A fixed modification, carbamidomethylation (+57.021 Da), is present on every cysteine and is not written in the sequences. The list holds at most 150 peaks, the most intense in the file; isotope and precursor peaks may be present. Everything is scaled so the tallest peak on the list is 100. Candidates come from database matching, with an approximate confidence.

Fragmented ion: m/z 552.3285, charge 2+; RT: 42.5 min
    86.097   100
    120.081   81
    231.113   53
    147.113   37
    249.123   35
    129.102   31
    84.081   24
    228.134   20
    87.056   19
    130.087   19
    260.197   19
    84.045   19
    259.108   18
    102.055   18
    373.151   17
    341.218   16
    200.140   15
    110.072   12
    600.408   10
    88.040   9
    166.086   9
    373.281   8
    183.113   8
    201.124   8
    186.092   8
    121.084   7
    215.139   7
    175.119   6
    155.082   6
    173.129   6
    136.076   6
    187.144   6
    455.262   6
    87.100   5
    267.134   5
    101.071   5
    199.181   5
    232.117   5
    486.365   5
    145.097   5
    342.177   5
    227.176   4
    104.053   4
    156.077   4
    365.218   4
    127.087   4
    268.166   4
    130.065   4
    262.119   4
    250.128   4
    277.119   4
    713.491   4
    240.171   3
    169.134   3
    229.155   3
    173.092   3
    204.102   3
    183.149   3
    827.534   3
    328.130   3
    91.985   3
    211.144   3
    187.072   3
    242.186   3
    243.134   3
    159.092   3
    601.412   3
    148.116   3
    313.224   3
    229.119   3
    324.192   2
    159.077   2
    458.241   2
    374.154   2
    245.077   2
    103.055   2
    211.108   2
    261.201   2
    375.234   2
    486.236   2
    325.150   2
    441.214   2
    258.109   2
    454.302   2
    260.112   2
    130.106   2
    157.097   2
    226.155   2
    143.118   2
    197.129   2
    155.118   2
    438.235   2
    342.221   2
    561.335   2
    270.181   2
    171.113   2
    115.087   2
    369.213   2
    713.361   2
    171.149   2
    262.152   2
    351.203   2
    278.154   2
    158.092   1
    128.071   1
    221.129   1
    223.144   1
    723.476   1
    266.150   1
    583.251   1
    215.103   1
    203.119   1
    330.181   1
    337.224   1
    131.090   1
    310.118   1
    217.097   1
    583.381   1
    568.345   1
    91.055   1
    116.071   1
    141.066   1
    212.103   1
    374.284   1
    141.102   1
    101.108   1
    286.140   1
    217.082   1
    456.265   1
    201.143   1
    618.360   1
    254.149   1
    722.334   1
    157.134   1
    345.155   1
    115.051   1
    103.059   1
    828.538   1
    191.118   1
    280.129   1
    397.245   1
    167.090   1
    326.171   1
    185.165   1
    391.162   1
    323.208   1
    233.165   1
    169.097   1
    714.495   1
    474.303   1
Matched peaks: 84.045 -> E-H2O immonium; 84.081 -> K-NH3 immonium; 86.097 -> L/I immonium; 87.056 -> N immonium; 87.100 -> L/I immonium M+1; 101.108 -> K immonium; 102.055 -> a1; 103.059 -> a1 M+1; 120.081 -> F immonium; 121.084 -> F immonium M+1; 129.102 -> y1-H2O; 130.087 -> y1-NH3; 130.106 -> y1-H2O M+1; 131.090 -> y1-NH3 M+1; 147.113 -> y1; 148.116 -> y1 M+1; 199.181 -> int LL-CO; 200.140 -> int NI-CO; 201.143 -> int NI-CO M+1; 227.176 -> int LL; 228.134 -> int NI; 242.186 -> y2-H2O; 249.123 -> a2; 250.128 -> a2 M+1; 259.108 -> b2-H2O; 260.112 -> b2-H2O M+1; 260.197 -> y2; 261.201 -> y2 M+1; 262.119 -> int FN; 277.119 -> b2; 341.218 -> int INL; 342.177 -> int NIN; 342.221 -> int INL M+1; 373.151 -> b3-H2O; 373.281 -> y3; 374.154 -> b3-H2O M+1; 374.284 -> y3 M+1; 391.162 -> b3; 454.302 -> int INLL; 455.262 -> int NINL; 456.265 -> int NINL M+1; 486.236 -> b4-H2O; 486.365 -> y4; 583.381 -> y5-NH3; 600.408 -> y5; 601.412 -> y5 M+1; 713.361 -> b6-H2O; 713.491 -> y6; 714.495 -> y6 M+1; 827.534 -> y7; 828.538 -> y7 M+1
Likeliest peptide: EFNINLLLK (prob. 99%)
Mods: none
Elemental formula: C52H86N12O14
Calculated mass: 1102.6386 Da
Intensity explained: 65%
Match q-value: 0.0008

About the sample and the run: For digestion, trypsin was used. Instrument used: Q Exactive. Fragmentation used: HCD.